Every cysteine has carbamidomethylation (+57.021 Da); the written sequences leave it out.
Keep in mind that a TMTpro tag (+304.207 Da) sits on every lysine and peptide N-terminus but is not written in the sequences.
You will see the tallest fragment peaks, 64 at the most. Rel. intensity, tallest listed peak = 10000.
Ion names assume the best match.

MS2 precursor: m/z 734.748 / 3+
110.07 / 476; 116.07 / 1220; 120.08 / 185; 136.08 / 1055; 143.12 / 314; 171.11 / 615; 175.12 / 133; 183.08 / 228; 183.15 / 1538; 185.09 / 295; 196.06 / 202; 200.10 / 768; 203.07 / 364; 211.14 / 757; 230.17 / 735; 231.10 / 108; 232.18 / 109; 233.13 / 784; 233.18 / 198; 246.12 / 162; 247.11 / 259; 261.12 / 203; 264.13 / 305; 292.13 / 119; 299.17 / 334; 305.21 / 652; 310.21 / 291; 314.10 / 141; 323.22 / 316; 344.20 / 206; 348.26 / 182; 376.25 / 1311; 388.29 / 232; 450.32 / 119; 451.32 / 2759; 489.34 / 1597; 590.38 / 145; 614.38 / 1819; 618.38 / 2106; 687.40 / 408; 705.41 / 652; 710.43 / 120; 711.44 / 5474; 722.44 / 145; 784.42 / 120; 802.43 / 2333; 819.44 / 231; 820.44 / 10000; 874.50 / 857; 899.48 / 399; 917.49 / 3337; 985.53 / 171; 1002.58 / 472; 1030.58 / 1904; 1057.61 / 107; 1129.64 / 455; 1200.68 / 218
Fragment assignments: 451.32: y1 +K; 614.38: y2 +Y; 711.44: y3 +P; 874.50: y4 +Y; 376.25: b1 +A; 489.34: b2 +L; 618.38: b3 +E; 705.41: b4 +S; 820.44: b5 +D; 917.49: b6 +P; 1030.58: b7 +I; 1129.64: b8 +V; 1200.68: b9 +A; 985.53: y5-NH3; 784.42: y11-NH3++; 687.40: b4-H2O; 802.43: b5-H2O; 899.48: b6-H2O; 348.26: a1; 590.38: a3; 1002.58: a7; 143.12: internal VA-CO; 171.11: internal VA; 183.15: internal PI-CO; 200.10: internal AQ; 203.07: internal SD; 211.14: internal PI; 233.13: internal YP-CO; 261.12: internal YP; 264.13: internal QY-CO; 292.13: internal QY; 299.17: internal VAQ; 310.21: internal PIV; 136.08: imm. Y; 305.21: cleaved tag
Shortlist:
1) ALESDPIVAQYPYK, near certain
Mods: only the fixed ones; Molecular formula: C90[13C]14H162N18[15N]4O29; Intensity explained: 88%; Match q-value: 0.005; Species: Homo sapiens; Measured neutral mass: 2201.222 Da; Termini: one end was not made by the enzyme

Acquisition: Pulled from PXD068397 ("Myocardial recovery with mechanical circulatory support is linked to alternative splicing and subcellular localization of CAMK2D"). The material is from Homo sapiens. Digestion enzyme: trypsin. Data were collected on Q Exactive HF-X. Fragment m/z values are singly charged equivalents where a charge could be assigned, and as recorded otherwise.